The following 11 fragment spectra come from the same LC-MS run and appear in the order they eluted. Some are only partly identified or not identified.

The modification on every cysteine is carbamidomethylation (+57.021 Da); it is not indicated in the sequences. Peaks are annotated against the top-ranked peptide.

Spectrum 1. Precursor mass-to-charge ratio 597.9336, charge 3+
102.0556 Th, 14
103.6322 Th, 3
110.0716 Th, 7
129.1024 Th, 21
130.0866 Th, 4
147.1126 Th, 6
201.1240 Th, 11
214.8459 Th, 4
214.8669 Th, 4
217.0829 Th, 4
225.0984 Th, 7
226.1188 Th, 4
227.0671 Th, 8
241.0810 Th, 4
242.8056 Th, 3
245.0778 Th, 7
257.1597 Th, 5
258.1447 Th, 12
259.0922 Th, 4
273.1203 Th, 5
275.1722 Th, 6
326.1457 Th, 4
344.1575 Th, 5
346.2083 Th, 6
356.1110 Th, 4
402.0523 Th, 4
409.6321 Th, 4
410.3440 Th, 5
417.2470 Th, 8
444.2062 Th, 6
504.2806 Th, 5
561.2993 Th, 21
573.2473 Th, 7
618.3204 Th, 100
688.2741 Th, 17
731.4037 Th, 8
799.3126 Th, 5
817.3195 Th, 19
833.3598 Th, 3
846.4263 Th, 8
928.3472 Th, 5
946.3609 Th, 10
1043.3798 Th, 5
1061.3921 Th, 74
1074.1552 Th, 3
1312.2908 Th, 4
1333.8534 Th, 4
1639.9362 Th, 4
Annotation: nothing assigned
Proposed peptides: unknown

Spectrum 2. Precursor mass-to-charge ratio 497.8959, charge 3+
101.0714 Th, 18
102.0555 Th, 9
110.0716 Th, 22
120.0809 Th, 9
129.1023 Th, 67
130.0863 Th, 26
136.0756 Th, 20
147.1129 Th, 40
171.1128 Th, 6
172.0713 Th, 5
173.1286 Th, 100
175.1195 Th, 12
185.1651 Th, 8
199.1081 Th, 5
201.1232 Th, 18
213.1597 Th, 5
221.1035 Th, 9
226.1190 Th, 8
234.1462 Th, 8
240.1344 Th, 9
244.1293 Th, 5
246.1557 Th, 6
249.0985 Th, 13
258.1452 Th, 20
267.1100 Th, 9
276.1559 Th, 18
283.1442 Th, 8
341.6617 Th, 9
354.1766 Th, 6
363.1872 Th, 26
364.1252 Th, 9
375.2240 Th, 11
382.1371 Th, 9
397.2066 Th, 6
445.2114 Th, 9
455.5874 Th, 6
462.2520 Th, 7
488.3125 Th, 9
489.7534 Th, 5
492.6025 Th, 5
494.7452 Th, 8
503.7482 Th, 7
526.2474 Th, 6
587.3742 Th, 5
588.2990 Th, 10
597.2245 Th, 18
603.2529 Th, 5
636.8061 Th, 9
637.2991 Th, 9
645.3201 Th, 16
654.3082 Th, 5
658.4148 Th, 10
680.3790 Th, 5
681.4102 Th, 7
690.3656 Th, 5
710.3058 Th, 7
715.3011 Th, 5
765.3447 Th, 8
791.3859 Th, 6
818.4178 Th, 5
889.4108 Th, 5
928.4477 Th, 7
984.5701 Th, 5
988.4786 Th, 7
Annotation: 147.1129 -> y1, 234.1462 -> y2, 397.2066 -> y3, 199.1081 -> y3^2+, 526.2474 -> y4, 654.3082 -> y5, 597.2245 -> b5, 710.3058 -> b6, 129.1023 -> y1-H2O, 130.0863 -> y1-NH3, 765.3447 -> y6-NH3, 364.1252 -> int HED-H2O, 382.1371 -> int HED, 101.0714 -> immonium Q, 102.0555 -> immonium E, 110.0716 -> immonium H, 136.0756 -> immonium Y
Proposed peptides: {"SQHEDLQQEYSK": "very high, 99%"}
Molecular formula: C62H94N18O25
Precursor error: +1.4 ppm
Explained intensity: 37%

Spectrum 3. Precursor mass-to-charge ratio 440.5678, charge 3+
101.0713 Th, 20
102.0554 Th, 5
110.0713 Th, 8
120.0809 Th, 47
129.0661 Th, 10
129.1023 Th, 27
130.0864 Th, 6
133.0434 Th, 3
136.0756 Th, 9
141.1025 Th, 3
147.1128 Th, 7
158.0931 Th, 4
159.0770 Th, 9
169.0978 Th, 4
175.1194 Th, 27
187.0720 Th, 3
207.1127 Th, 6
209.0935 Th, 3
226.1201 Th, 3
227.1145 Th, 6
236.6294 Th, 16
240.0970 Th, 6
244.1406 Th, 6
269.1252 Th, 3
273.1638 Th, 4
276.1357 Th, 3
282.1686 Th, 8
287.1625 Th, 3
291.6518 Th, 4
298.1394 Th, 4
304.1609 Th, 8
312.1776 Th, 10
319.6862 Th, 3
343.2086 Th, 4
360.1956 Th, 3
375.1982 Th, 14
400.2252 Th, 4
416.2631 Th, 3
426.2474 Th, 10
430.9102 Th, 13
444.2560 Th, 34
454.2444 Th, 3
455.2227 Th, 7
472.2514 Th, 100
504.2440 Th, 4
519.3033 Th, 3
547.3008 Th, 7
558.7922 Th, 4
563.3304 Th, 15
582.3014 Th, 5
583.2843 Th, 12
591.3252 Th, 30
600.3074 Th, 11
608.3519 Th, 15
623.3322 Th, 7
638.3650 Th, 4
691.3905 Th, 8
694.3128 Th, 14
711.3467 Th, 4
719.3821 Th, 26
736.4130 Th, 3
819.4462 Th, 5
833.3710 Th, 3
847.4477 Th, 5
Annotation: 175.1194 -> y1, 304.1609 -> y2, 375.1982 -> y3, 472.2514 -> y4, 236.6294 -> y4^2+, 600.3074 -> y5, 244.1406 -> b2, 343.2086 -> b3, 444.2560 -> b4, 591.3252 -> b5, 719.3821 -> b6, 360.1956 -> b6^2+, 847.4477 -> b7, 158.0931 -> y1-NH3, 454.2444 -> y4-H2O, 455.2227 -> y4-NH3, 582.3014 -> y5-H2O, 583.2843 -> y5-NH3, 291.6518 -> y5-H2O^2+, 711.3467 -> y6-NH3, 227.1145 -> b2-NH3, 426.2474 -> b4-H2O, 287.1625 -> b5-H2O^2+, 416.2631 -> a4, 563.3304 -> a5, 691.3905 -> a6, 819.4462 -> a7, 141.1025 -> int PA-CO, 169.0978 -> int PA, 226.1201 -> int QP, 276.1357 -> int FQ, 298.1394 -> int PAE, 101.0713 -> immonium Q, 102.0554 -> immonium E, 120.0809 -> immonium F
Proposed peptides: {"SRVTFQQPAER as its M+1 isotope": "very high, 99%"}
Molecular formula: C56H91N19O18
Explained intensity: 69%

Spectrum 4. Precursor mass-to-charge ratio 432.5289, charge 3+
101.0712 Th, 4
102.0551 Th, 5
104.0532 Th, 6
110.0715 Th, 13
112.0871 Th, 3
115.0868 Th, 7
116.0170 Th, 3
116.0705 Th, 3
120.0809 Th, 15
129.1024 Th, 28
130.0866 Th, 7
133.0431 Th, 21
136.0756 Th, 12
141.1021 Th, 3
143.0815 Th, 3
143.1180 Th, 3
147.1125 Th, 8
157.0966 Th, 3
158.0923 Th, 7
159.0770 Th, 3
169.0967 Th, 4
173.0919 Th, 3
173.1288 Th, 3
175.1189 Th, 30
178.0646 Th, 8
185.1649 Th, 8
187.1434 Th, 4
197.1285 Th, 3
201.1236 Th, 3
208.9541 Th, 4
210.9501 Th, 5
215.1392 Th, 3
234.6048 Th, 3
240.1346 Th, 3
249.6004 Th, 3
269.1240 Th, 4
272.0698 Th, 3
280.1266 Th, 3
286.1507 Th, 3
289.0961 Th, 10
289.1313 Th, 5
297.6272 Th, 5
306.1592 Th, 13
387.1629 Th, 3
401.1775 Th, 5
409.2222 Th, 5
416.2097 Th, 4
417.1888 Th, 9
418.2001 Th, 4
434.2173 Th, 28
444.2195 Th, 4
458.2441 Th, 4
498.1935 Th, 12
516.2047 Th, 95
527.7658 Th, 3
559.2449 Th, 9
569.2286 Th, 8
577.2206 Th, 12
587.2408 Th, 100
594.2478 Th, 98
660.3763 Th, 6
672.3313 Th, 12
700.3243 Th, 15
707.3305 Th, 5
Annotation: 175.1189 -> y1, 306.1592 -> y2, 434.2173 -> y3, 594.2478 -> y4, 297.6272 -> y4^2+, 707.3305 -> y5, 286.1507 -> b2, 401.1775 -> b3, 516.2047 -> b4, 587.2408 -> b5, 700.3243 -> b6, 158.0923 -> y1-NH3, 289.1313 -> y2-NH3, 416.2097 -> y3-H2O, 417.1888 -> y3-NH3, 577.2206 -> y4-NH3, 269.1240 -> b2-NH3, 498.1935 -> b4-H2O, 249.6004 -> b4-H2O^2+, 569.2286 -> b5-H2O, 102.0551 -> a1, 559.2449 -> a5, 672.3313 -> a6, 289.0961 -> int CQ, 387.1629 -> int RDD, 101.0712 -> immonium Q, 104.0532 -> immonium M, 112.0871 -> immonium R-NH3, 133.0431 -> immonium C(cam)
Proposed peptides: {"ERDDAICQMR as its M+2 isotope": "very high, 99%"}
Molecular formula: C49H84N18O19S2
Explained intensity: 73%

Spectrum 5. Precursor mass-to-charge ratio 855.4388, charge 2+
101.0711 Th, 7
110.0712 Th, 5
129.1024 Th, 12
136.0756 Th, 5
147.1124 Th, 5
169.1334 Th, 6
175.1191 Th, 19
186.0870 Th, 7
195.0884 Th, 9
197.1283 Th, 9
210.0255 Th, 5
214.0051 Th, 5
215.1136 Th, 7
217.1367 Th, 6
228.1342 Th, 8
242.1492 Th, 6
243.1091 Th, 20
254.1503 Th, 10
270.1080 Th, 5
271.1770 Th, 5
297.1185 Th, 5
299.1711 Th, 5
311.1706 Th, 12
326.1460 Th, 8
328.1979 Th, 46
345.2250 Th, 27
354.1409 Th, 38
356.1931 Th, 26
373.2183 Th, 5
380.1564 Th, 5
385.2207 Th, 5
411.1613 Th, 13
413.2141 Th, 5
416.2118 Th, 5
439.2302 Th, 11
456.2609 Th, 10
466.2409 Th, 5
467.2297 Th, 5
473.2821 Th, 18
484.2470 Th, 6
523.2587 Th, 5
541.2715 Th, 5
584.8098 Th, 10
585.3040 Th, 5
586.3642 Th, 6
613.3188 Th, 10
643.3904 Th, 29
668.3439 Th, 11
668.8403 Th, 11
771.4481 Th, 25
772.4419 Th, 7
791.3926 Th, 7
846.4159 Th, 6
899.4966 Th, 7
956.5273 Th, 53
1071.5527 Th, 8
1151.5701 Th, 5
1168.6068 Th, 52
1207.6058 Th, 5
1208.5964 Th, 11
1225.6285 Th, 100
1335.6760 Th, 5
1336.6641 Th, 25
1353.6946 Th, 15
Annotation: 175.1191 -> y1, 345.2250 -> y3, 473.2821 -> y4, 586.3642 -> y5, 643.3904 -> y6, 771.4481 -> y7, 899.4966 -> y8, 956.5273 -> y9, 1071.5527 -> y10, 1168.6068 -> y11, 584.8098 -> y11^2+, 1225.6285 -> y12, 613.3188 -> y12^2+, 1353.6946 -> y13, 186.0870 -> b3, 243.1091 -> b4, 356.1931 -> b5, 484.2470 -> b6, 541.2715 -> b7, 271.1770 -> y2-NH3, 328.1979 -> y3-NH3, 456.2609 -> y4-NH3, 1151.5701 -> y11-NH3, 1208.5964 -> y12-NH3, 1335.6760 -> y13-H2O, 1336.6641 -> y13-NH3, 668.3439 -> y13-H2O^2+, 668.8403 -> y13-NH3^2+, 466.2409 -> b6-H2O, 467.2297 -> b6-NH3, 523.2587 -> b7-H2O, 101.0711 -> a2, 215.1136 -> a4, 228.1342 -> int GGL, 242.1492 -> int LQ, 270.1080 -> int GPD, 299.1711 -> int GLQ
Proposed peptides: {"GAGGLQGPDGQQGLQGLR as its M+1 isotope": "very high, 99%"}
Molecular formula: C70H117N25O25
Explained intensity: 74%

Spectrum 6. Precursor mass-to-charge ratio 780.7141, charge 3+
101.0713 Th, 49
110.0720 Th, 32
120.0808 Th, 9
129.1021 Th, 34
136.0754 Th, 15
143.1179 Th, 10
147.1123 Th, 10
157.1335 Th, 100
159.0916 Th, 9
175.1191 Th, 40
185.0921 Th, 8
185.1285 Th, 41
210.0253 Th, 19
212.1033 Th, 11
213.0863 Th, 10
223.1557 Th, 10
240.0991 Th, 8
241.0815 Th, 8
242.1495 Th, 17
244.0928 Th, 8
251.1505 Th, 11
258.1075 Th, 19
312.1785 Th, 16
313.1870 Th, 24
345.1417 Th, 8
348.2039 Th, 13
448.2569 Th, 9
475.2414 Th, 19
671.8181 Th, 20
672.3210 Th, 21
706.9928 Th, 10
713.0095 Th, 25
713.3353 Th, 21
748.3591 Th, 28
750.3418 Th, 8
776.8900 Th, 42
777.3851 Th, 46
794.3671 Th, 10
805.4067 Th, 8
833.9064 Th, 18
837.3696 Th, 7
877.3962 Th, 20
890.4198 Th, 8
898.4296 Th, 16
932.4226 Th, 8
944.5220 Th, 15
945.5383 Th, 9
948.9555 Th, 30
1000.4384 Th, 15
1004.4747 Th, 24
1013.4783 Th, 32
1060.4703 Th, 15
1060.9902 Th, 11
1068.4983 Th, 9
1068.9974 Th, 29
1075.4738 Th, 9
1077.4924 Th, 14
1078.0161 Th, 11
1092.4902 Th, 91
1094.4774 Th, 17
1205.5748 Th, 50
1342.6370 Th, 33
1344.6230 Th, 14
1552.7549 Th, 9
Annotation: 175.1191 -> y1, 312.1785 -> y2, 475.2414 -> y3, 748.3591 -> y5, 877.3962 -> y6, 1092.4902 -> y8, 1205.5748 -> y9, 1342.6370 -> y10, 671.8181 -> y10^2+, 776.8900 -> y12^2+, 833.9064 -> y13^2+, 898.4296 -> y14^2+, 948.9555 -> y15^2+, 1013.4783 -> y16^2+, 185.1285 -> b2, 313.1870 -> b3, 672.3210 -> b6, 1075.4738 -> y8-NH3, 1004.4747 -> y16-H2O^2+, 1068.4983 -> y17-H2O^2+, 1068.9974 -> y17-NH3^2+, 157.1335 -> a2, 212.1033 -> int NP, 223.1557 -> int LH-CO, 240.0991 -> int QE-H2O, 242.1495 -> int LQ, 244.0928 -> int EN, 251.1505 -> int LH, 258.1075 -> int QE, 345.1417 -> int TEN, 348.2039 -> int PLH, 101.0713 -> immonium Q, 110.0720 -> immonium H, 136.0754 -> immonium Y, 777.3851 -> y12^2+ M+1
Proposed peptides: {"ALQETENPLHISQECLYHR as its M+2 isotope": "very high, 99%"}
Molecular formula: C100H156N30O33S
Explained intensity: 73%

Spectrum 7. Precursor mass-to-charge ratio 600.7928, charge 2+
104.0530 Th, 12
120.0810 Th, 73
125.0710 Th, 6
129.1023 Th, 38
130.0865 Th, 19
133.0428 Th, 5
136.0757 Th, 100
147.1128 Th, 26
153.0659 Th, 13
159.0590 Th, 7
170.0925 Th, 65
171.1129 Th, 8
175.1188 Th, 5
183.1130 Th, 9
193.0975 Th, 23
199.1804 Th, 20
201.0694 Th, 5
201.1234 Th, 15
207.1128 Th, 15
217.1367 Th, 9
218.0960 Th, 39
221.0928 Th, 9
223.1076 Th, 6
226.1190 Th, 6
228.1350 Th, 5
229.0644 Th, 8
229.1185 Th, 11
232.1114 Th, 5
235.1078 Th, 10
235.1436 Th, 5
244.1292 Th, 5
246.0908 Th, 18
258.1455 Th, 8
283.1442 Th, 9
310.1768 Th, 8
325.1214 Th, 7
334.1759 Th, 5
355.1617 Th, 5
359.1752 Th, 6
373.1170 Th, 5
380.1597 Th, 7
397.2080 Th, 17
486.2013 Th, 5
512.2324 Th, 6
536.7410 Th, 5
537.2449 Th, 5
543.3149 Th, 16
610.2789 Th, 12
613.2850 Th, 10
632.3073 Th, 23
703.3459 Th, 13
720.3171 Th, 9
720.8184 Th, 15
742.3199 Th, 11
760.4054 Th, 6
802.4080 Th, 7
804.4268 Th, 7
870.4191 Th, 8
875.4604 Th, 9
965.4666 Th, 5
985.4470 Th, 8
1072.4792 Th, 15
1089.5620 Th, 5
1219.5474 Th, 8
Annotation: 147.1128 -> y1, 543.3149 -> y5, 703.3459 -> y6, 802.4080 -> y7, 965.4666 -> y8, 235.1078 -> b2, 129.1023 -> y1-H2O, 130.0865 -> y1-NH3, 201.1234 -> y2-NH3, 380.1597 -> b3-H2O, 207.1128 -> a2, 373.1170 -> int CPD, 397.2080 -> int PDIA, 486.2013 -> int CPDI, 120.0810 -> immonium F, 133.0428 -> immonium C(cam), 136.0757 -> immonium Y
Proposed peptides: {"FSYVCPDIAK as its M+1 isotope": "very high, 99%"}
Molecular formula: C55H82N12O16S
Explained intensity: 42%

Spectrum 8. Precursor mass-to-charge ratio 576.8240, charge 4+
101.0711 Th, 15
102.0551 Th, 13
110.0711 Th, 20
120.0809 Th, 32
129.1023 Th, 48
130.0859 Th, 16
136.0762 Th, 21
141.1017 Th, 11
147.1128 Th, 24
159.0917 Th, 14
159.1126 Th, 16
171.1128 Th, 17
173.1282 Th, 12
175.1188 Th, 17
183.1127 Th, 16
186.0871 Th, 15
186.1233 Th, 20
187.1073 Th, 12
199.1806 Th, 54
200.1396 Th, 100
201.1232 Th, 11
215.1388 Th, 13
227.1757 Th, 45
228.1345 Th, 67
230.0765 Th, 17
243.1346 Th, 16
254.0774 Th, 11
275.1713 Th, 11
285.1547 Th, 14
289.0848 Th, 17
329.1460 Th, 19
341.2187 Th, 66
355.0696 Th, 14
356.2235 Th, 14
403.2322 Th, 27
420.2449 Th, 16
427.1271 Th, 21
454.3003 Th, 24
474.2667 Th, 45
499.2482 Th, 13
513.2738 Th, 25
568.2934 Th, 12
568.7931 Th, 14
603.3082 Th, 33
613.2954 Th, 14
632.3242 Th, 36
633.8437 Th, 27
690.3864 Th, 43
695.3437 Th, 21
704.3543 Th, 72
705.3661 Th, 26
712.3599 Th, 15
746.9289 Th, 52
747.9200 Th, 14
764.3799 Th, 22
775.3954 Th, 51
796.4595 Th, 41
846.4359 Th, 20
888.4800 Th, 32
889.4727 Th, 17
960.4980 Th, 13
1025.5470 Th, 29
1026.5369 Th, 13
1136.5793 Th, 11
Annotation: 147.1128 -> y1, 420.2449 -> y4, 632.3242 -> y6, 888.4800 -> y9, 1025.5470 -> y10, 513.2738 -> y10^2+, 633.8437 -> y12^2+, 690.3864 -> y13^2+, 746.9289 -> y14^2+, 796.4595 -> y15^2+, 171.1128 -> b2, 285.1547 -> b3, 499.2482 -> b5, 613.2954 -> b6, 712.3599 -> b7, 129.1023 -> y1-H2O, 130.0859 -> y1-NH3, 1136.5793 -> y11-NH3, 568.2934 -> y11-H2O^2+, 568.7931 -> y11-NH3^2+, 695.3437 -> b7-NH3, 329.1460 -> int NVD, 101.0711 -> immonium Q, 110.0711 -> immonium H
Proposed peptides: {"LGNVDNVVLLLQHGAKPDATTK as its M+1 isotope": "very high, 99%"}
Molecular formula: C101H171N29O32
Explained intensity: 35%

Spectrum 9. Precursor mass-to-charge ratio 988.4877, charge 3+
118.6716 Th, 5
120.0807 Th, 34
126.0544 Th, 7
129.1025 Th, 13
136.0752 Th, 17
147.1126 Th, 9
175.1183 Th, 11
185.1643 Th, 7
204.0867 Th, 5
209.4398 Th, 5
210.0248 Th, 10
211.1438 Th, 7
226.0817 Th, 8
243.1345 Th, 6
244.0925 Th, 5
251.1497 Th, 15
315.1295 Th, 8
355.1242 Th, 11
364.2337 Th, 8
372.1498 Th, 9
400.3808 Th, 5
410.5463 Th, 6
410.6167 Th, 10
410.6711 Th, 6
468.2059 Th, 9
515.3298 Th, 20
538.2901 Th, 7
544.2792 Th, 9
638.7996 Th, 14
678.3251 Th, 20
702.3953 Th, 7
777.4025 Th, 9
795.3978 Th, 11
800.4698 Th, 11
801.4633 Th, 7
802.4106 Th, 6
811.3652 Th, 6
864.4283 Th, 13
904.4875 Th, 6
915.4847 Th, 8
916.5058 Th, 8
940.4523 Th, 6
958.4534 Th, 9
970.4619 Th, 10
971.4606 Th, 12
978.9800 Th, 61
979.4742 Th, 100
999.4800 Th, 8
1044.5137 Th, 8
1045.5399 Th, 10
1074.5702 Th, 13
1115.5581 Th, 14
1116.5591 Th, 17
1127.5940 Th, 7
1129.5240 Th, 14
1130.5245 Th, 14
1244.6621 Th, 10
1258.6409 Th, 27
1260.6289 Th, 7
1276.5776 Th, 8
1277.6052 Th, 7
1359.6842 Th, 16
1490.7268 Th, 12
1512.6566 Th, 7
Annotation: 147.1126 -> y1, 678.3251 -> y6, 777.4025 -> y7, 864.4283 -> y8, 1074.5702 -> y10, 1258.6409 -> y12, 251.1497 -> b2, 364.2337 -> b3, 795.3978 -> b7, 958.4534 -> b8, 1129.5240 -> b10, 638.7996 -> b11^2+, 129.1025 -> y1-H2O, 940.4523 -> b8-H2O, 315.1295 -> int ANE, 120.0807 -> immonium F, 136.0752 -> immonium Y, 1130.5245 -> b10 M+1
Proposed peptides: {"LHLQSTDYGNFLANEPSPLSVSTIDDK as its M+2 isotope": "moderate, 80%", "LHLQSTDYGNFLAN(deam)EPSPLSVSTIDDK as its M+1 isotope": "very low, 5%"}
Deamidation and a 13C precursor both add about 1 Da.

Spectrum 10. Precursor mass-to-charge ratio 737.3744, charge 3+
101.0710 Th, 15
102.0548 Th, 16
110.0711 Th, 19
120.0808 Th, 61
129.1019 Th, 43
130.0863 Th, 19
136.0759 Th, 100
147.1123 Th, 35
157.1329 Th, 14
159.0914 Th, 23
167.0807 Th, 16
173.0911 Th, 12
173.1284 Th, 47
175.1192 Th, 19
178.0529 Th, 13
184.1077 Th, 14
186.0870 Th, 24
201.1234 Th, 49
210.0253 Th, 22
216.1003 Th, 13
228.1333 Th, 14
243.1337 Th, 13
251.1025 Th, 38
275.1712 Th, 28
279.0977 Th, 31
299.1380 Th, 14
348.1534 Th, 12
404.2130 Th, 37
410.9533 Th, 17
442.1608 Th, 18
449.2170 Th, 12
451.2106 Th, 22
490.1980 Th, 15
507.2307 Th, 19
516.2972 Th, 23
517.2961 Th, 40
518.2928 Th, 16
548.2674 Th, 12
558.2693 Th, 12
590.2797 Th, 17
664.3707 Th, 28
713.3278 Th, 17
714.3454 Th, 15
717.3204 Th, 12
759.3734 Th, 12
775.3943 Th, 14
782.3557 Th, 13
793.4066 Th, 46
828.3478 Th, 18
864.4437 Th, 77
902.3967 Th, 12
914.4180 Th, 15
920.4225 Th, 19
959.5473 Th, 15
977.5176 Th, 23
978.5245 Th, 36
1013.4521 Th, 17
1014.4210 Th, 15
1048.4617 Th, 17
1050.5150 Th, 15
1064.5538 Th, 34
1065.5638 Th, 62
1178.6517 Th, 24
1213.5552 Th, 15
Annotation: 147.1123 -> y1, 275.1712 -> y3, 404.2130 -> y4, 517.2961 -> y5, 664.3707 -> y6, 793.4066 -> y7, 864.4437 -> y8, 977.5176 -> y9, 1064.5538 -> y10, 902.3967 -> b8, 129.1019 -> y1-H2O, 130.0863 -> y1-NH3, 201.1234 -> y2-NH3, 775.3943 -> y7-H2O, 713.3278 -> b6-NH3, 828.3478 -> b7-NH3, 1213.5552 -> b11-NH3, 101.0710 -> a1, 348.1534 -> int AEF, 102.0548 -> immonium E, 120.0808 -> immonium F, 978.5245 -> y9 M+1, 1065.5638 -> y10 M+1
Proposed peptides: {"QMDKNLDGQLSLAEFIEGAK as its M+3 isotope": "high, 95%"}
Molecular formula: C95H155N25O33S
Explained intensity: 47%

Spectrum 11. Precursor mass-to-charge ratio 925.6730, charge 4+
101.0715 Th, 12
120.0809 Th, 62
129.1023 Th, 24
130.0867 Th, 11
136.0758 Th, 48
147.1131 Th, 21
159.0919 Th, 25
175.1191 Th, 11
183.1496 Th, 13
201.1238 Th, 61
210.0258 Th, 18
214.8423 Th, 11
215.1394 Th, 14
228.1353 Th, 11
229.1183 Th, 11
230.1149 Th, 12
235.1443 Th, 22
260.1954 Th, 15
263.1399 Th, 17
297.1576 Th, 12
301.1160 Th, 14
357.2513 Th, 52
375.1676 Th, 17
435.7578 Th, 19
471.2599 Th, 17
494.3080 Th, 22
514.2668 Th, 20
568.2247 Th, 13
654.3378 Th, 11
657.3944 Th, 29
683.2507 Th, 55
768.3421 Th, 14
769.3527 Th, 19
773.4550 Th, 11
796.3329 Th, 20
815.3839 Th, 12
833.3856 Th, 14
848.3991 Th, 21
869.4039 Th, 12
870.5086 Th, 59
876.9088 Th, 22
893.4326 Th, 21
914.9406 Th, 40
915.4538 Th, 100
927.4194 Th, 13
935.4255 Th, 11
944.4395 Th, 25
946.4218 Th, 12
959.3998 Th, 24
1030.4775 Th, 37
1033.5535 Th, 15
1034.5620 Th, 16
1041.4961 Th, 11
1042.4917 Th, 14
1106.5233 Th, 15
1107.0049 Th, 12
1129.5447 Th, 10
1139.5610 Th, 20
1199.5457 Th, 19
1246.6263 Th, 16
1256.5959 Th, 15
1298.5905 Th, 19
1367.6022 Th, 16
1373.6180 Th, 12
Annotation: 147.1131 -> y1, 260.1954 -> y2, 494.3080 -> y4, 654.3378 -> y5, 1030.4775 -> y8, 1129.5447 -> y9, 1298.5905 -> y22^2+, 229.1183 -> b2, 129.1023 -> y1-H2O, 130.0867 -> y1-NH3, 1199.5457 -> y10-NH3, 201.1238 -> a2, 228.1353 -> int AGV, 301.1160 -> int N(deam)GQ, 375.1676 -> int AGVM(ox), 101.0715 -> immonium Q, 120.0809 -> immonium F
Proposed peptides: {"DIN(deam)GQSIAGVM(ox)PESADKVEDFFDSVNFDCPHLK as its M+1 isotope": "moderate, 65%", "DINGQSIAGVM(ox)PESADKVEDFFDSVNFDCPHLK as its M+2 isotope": "very low, 20%"}
Deamidation and a 13C precursor both add about 1 Da.

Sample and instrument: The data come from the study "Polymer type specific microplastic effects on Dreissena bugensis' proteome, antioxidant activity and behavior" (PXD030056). Source organism: Dreissena rostriformis bugensis. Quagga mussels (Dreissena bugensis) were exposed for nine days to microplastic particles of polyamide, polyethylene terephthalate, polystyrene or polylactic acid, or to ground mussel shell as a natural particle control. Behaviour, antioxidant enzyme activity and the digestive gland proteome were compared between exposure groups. The protease used was trypsin. Mass spectrometer used: Q Exactive HF-X.